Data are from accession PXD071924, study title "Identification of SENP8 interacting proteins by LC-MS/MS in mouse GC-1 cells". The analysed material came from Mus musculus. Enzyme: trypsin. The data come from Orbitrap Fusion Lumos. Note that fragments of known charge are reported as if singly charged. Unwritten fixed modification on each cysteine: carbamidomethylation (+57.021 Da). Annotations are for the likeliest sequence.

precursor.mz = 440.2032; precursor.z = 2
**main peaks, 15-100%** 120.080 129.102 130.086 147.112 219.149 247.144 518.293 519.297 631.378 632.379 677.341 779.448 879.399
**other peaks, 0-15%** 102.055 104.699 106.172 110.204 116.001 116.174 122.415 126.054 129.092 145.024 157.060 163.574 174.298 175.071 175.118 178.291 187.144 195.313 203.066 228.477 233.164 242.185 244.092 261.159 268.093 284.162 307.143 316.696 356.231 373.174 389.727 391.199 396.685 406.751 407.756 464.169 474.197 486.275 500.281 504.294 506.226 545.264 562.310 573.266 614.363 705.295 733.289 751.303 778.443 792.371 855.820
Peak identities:
129.102 → y1-H2O
130.086 → y1-NH3
147.112 → y1
175.071 → a2
203.066 → b2
307.143 → y2
396.685 → y6++
474.197 → b4
545.264 → a5
562.310 → y4
573.266 → b5
677.341 → y5
705.295 → a6
733.289 → b6
792.371 → y6
879.399 → parent
Plausible peptides:
#1 SDDRVCK - confident, 99%
Molecular formula: C33H58N12O14S
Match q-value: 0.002
Species: Mus musculus
Neutral mass: 878.392 Da